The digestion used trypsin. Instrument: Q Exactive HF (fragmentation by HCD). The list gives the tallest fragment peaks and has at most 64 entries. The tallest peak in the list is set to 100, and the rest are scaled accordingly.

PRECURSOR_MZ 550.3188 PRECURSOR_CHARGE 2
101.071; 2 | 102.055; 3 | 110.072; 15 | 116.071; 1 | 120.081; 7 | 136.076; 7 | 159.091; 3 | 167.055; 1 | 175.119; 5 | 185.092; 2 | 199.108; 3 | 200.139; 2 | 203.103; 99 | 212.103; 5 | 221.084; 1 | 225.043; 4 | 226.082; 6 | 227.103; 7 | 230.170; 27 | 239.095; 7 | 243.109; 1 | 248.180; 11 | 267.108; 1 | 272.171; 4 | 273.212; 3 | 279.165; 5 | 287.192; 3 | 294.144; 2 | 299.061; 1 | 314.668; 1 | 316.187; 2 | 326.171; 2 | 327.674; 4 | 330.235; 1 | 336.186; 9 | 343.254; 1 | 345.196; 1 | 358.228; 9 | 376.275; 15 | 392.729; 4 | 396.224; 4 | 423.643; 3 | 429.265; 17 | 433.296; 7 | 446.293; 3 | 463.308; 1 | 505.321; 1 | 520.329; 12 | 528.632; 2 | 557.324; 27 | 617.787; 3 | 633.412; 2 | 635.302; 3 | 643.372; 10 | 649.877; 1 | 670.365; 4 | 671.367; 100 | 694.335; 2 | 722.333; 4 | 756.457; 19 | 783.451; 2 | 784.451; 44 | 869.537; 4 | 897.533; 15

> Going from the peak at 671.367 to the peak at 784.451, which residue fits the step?
A gap of 113.084 fits leucine or isoleucine (L/I), residue mass 113.084.

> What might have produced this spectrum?
(tmt)-GAAQNIIPS, probability 0.99

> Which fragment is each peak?
101.07 = Q immonium; 185.09 = y2-H2O; 203.10 = y2; 230.17 = intact tag; 243.11 = int(QN); 287.19 = b1; 316.19 = y3; 330.24 = a2; 358.23 = b2; 429.27 = b3; 557.32 = b4; 643.37 = a5; 671.37 = b5; 756.46 = a6; 784.45 = b6; 869.54 = a7; 897.53 = b7

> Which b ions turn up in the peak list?
b1, b2, b3, b4, b5, b6 and b7.